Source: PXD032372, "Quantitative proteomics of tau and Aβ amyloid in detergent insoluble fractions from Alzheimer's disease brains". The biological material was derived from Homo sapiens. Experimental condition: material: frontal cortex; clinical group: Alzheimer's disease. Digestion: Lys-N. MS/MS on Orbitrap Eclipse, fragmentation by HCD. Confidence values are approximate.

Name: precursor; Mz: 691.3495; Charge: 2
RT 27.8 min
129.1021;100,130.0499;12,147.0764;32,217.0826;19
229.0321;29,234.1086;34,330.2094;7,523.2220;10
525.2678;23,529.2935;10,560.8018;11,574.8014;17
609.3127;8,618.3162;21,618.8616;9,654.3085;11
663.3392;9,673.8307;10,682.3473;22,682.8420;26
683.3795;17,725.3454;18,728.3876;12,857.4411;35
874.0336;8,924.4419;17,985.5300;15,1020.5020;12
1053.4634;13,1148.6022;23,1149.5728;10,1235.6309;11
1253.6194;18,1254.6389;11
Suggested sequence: KSLEAQAEKYSQ
Confidence: 0.99
Formula: C59H96N16O22 | Monoisotopic mass: 1380.6885 Da | Precursor error: -2.9 ppm | Backbone bonds with an ion: 8 of 11 | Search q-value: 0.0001
Peaks accounted for:
129.1021;100 none,130.0499;12 y1-NH3,147.0764;32 y1,217.0826;19 y2-NH3
229.0321;29 none,234.1086;34 y2,330.2094;7 none,523.2220;10 none
525.2678;23 y4,529.2935;10 b5,560.8018;11 none,574.8014;17 b10++
609.3127;8 b11-H2O++,618.3162;21 b11++,618.8616;9 none,654.3085;11 y5
663.3392;9 none,673.8307;10 none,682.3473;22 prec-H2O++,682.8420;26 prec-NH3++
683.3795;17 none,725.3454;18 y6,728.3876;12 b7,857.4411;35 b8
874.0336;8 none,924.4419;17 y8,985.5300;15 b9,1020.5020;12 none
1053.4634;13 none,1148.6022;23 b10,1149.5728;10 none,1235.6309;11 b11
1253.6194;18 none,1254.6389;11 none